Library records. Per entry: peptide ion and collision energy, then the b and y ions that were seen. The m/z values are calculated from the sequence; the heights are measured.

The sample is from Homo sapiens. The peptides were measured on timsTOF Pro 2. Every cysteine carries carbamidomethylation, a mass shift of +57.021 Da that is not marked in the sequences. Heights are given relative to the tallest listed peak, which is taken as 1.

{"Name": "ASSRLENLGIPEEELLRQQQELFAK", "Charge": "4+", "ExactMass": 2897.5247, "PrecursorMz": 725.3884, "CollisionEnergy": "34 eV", "moz": [365.218,436.235,464.746,478.302,515.294,521.288,630.857,634.336,644.336,687.399,698.857,735.404,751.920,758.379,816.441,871.463,880.963,928.485,929.489,986.031,991.521,1014.542,1041.569,1128.105,1147.622], "h": [0.044,0.072,0.077,0.118,0.017,0.079,0.092,0.083,0.018,0.083,0.078,0.078,0.074,0.202,0.083,0.036,0.114,0.394,1.000,0.099,0.079,0.071,0.285,0.041,0.056], "assignment": ["y3","b8++","b9++","y4","b5","b10++","y10++","b12++","b6","y11++","b13++","y6","y12++","b7","y13++","b8","y14++","b9","y15++","y16++","y8","y17++","b10","y19++","y9"]}

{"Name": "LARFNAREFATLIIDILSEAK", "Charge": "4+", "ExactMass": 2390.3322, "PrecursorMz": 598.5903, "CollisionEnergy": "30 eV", "moz": [434.225,479.764,547.309,553.299,639.341,660.393,695.883,752.425,775.420,866.481,888.504,923.023,979.565], "h": [0.418,0.442,0.471,0.558,1.000,0.351,0.399,0.562,0.466,0.380,0.495,0.865,0.404], "assignment": ["y4","b8++","y5","b9++","b11++","y6","b12++","b13++","y7","b15++","y8","b16++","b17++"]}

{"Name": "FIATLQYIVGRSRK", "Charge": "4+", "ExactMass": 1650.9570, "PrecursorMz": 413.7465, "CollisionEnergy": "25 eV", "moz": [261.160,332.197,351.722,408.264,433.245,489.796,546.329,553.825,603.369,610.367,702.437], "h": [0.487,0.789,0.897,1.000,0.410,0.930,0.506,0.590,0.526,0.558,0.058], "assignment": ["b2","b3","y6++","y7++","b4","y8++","b5","y9++","y5","y10++","y6"]}

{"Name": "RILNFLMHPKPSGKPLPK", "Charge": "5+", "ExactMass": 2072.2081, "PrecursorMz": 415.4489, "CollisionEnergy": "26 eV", "moz": [270.192,357.250,383.277,412.255,454.302,476.303,497.319,524.829,582.397,639.419,644.388,726.451,757.472,788.955,823.504,888.512,1048.651], "h": [1.000,0.743,0.604,0.840,0.646,0.972,0.646,0.472,0.625,0.215,0.361,0.465,0.375,0.569,0.688,0.410,0.417], "assignment": ["b2","y3","b3","y8++","y4","y9++","b4","y10++","y5","y6","b5","y7","b6","y14++","y8","b7","y10"]}

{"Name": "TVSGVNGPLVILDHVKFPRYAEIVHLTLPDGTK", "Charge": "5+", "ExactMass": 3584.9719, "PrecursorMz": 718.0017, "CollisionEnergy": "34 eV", "moz": [288.155,305.182,491.272,517.262,630.346,697.388,731.393,825.446,844.477,924.515,979.031,981.536,1043.078,1092.612], "h": [0.438,0.321,0.766,0.296,0.383,1.000,0.420,0.691,0.241,0.253,0.556,0.401,0.457,0.605], "assignment": ["b3","y3","y9++","y5","y6","y13++","y7","b9","y8","b10","y17++","y9","y18++","y19++"]}

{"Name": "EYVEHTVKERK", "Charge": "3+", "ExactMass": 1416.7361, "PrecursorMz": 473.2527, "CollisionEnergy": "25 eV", "moz": [432.257,449.267,513.788,563.322,636.323,644.854,659.420,760.468], "h": [0.219,0.637,1.000,0.329,0.753,0.822,0.349,0.603], "assignment": ["y3","y7++","y8++","y9++","b10++","y10++","y5","y6"]}

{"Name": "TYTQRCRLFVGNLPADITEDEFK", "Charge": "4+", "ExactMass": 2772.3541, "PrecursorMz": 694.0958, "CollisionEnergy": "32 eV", "moz": [294.181,384.674,538.251,582.775,613.809,667.293,691.854,748.875,768.341,805.417,881.425,889.462,946.975,996.452,1003.517,1067.489,1140.576,1164.542], "h": [0.338,0.442,0.233,0.716,0.069,0.322,0.189,0.732,0.697,1.000,0.142,0.382,0.678,0.473,0.202,0.186,0.183,0.202], "assignment": ["y2","y6++","y4","y10++","b9++","y5","b11++","b12++","y6","b13++","y7","b15++","b16++","y8","b17++","y9","y19++","y10"]}

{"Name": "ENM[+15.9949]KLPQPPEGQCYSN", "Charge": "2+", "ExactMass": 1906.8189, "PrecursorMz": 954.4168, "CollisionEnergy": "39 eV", "moz": [391.128,632.307,728.267,857.419,1051.415,1276.526,1365.647,1517.705], "h": [0.845,1.000,0.773,1.000,0.526,0.546,0.784,0.103], "assignment": ["b3","b5","y6","b7","y9","y11","b12","y13"]}

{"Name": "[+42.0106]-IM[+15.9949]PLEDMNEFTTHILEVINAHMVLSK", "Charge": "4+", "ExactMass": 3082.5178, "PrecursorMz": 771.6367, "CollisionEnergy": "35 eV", "moz": [347.229,357.702,393.221,446.297,450.242,506.784,577.338,642.317,677.382,714.397,733.924,757.344,785.434,802.453,852.977,899.477,903.501,977.035,1012.561,1041.556,1098.578,1286.133,1319.621,1353.756], "h": [0.578,0.815,0.607,0.815,0.748,0.963,0.489,0.067,0.696,0.985,0.889,0.889,0.415,0.541,0.696,0.370,0.918,0.474,0.333,0.726,0.741,1.000,0.748,0.230], "assignment": ["y3","y6++","y7++","y4","y8++","y9++","y5","b5","y12++","y6","y13++","b6","y7","y14++","y15++","y8","y16++","y17++","y9","y18++","y19++","y22++","b22++","y12"]}